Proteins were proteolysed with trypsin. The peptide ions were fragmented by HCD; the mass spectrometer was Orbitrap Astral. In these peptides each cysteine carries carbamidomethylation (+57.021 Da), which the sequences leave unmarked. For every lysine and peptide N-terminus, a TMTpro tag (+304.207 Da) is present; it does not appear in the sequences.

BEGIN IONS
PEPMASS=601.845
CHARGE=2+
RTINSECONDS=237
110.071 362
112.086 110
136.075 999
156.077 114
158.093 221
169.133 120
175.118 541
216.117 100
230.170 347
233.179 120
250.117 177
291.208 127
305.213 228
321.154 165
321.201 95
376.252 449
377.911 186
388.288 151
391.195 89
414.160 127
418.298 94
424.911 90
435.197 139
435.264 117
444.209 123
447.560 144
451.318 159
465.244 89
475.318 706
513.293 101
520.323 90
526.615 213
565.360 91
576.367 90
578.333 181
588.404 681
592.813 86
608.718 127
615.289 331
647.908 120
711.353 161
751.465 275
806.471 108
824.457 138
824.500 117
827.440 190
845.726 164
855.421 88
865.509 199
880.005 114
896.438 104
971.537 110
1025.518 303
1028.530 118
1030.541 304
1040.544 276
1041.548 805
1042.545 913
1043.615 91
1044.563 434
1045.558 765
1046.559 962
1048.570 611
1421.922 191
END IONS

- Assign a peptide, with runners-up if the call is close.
  AVLYNYR - firm, 99%

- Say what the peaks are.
  * 112.086 = R-NH3 immonium
* 136.075 = Y immonium
* 158.093 = y1-NH3+
* 175.118 = y1+
* 305.213 = cleaved tag
* 321.154 = y2-NH3+
* 376.252 = b1+
* 391.195 = internal LYN
* 435.197 = y3-NH3+
* 475.318 = b2+
* 588.404 = b3+
* 615.289 = y4+
* 711.353 = y5-NH3+
* 751.465 = b4+
* 827.440 = y6+
* 865.509 = b5+